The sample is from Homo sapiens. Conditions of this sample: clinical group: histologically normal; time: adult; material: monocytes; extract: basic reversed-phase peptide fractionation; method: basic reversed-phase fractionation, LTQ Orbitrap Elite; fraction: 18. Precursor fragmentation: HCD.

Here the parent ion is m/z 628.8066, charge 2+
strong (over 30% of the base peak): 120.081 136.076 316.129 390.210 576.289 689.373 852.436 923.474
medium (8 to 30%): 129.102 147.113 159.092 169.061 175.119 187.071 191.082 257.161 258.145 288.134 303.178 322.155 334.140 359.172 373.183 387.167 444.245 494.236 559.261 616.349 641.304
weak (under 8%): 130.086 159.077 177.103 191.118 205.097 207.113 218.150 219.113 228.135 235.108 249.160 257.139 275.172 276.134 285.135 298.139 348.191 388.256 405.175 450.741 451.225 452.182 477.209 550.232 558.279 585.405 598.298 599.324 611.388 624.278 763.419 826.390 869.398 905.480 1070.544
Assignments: 175.119 (y1 +R), 303.178 (y3 +GA), 390.210 (y4 +S), 576.289 (y5 +W), 689.373 (y6 +L), 852.436 (y7 +Y), 923.474 (y8 +A), 1070.544 (y9 +F), 187.071 (b2 +EG), 334.140 (b3 +F), 405.175 (b4 +A), 373.183 (y4-17), 558.279 (y5-18), 559.261 (y5-17), 169.061 (b2-18), 316.129 (b3-18), 387.167 (b4-18), 550.232 (b5-18), 159.077 (a2), 177.103 (int(GF-28)), 191.118 (int(FA-28)), 205.097 (int(GF)), 207.113 (int(AY-28)), 219.113 (int(FA)), 235.108 (int(AY)), 276.134 (int(GFA)), 348.191 (int(AYL)), 120.081 (imm(F)), 136.076 (imm(Y)), 159.092 (imm(W))
Matches:
- EGFAYLWSGAR, probability 99%
Elemental formula: C59H81N15O16; Calculated monoisotopic mass: 1255.5986 Da; Matched intensity: 71%; Cleavages seen: 8 of 10; Protein match: Heterogeneous nuclear ribonucleoprotein U-like protein 1 (HNRNPUL1, Q9BUJ2); Position in protein: 237-247